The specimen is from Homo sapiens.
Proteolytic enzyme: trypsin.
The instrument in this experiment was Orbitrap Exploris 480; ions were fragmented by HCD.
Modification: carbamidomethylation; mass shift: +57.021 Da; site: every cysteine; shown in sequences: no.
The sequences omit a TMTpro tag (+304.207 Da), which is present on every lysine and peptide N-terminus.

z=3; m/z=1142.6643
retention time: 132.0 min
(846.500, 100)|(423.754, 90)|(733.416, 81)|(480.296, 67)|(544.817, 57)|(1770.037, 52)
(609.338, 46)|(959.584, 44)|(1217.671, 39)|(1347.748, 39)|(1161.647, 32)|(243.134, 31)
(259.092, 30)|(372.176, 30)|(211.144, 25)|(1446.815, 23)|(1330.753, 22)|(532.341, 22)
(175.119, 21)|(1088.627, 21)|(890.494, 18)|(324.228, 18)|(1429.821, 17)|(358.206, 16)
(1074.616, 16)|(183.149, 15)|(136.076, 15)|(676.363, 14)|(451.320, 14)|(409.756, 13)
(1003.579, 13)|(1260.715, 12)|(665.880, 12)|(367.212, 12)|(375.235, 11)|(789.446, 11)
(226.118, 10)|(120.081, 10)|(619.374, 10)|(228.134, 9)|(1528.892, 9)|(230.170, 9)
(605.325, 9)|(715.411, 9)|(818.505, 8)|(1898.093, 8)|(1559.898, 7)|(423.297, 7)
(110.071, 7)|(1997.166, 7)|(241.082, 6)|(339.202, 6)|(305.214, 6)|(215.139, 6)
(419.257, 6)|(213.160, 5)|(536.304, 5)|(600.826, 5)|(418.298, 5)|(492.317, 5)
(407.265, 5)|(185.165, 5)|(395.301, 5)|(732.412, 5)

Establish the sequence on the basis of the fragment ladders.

The precursor has m/z 1142.6643 and charge 3+, which gives a neutral mass of 3424.971 Da.

y series | from C-terminus | start H2O + H+ (19.018):
y1 175.119: +156.101 = R
y3 375.235: +200.116 = possibly L/I + S, or T + V
y5 605.325: +230.090 = possibly E + T, or M + V
y6 676.363: +71.038 = A
y7 789.446: +113.083 = L/I
y8 890.494: +101.048 = T
y9 1003.579: +113.085 = L/I
y10 1074.616: +71.037 = A
y11 1161.647: +87.031 = S
y12 1260.715: +99.068 = V
y13 1347.748: +87.033 = S
y14 1446.815: +99.067 = V
y15 1559.898: +113.083 = L/I
y17 1770.037: +210.139 = possibly L/I + P
y18 1898.093: +128.056 = Q
y19 1997.166: +99.073 = V
From the end of the y ladder to the whole peptide (MH+): 1428.81 = an unassigned stretch

b ions in order from the N-terminus, measured from a proton (1.007):
b(n) 419.257: +418.250 = tentatively N, or G + G, after taking off the terminal +304.21
b(n) 532.341: +113.084 = L/I
b(n) 619.374: +87.033 = S
b(n) 733.416: +114.042 = N
b(n) 846.500: +113.084 = L/I
b(n) 959.584: +113.084 = L/I
b(n) 1088.627: +129.043 = E
b(n) 1217.671: +129.044 = E
b(n) 1330.753: +113.082 = L/I
b(n) 1429.821: +99.068 = V
b(n) 1528.892: +99.071 = V

Together the steps give <418.250>LSNLLEELVVQ<210.139>LVSVSALTLA<230.090><200.116>R, with each open stretch written as its mass. L is written for L/I.

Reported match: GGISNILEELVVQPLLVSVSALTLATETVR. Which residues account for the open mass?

- (+304.21)-GG: calculated 418.250, observed 418.250
- PL: calculated 210.137, observed 210.139
- TE: calculated 230.090, observed 230.090
- TV: calculated 200.116, observed 200.116
Its calculated mass is 3424.972 Da, and the precursor gives 3424.971.

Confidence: 0.99
Peaks accounted for:
175.119  y1
183.149  int. PL-CO
185.165  int. LV-CO
211.144  int. PL
213.160  int. LV
215.139  int. LT
226.118  int. QP
228.134  int. NI
241.082  int. EE-H2O
243.134  int. LE
259.092  int. EE
305.214  tag ion
324.228  int. PLL
339.202  int. QPL
358.206  y3-NH3
372.176  int. LEE
375.235  y3
419.257  b2
423.297  int. PLLV
532.341  b3
605.325  y5
619.374  b4
676.363  y6
715.411  b5-H2O
733.416  b5
789.446  y7
818.505  a6
846.500  b6
890.494  y8
959.584  b7
1003.579  y9
1074.616  y10
1088.627  b8
1161.647  y11
1217.671  b9
1260.715  y12
1330.753  b10
1347.748  y13
1429.821  b11
1446.815  y14
1528.892  b12
1559.898  y15
1770.037  y17
1898.093  y18
1997.166  y19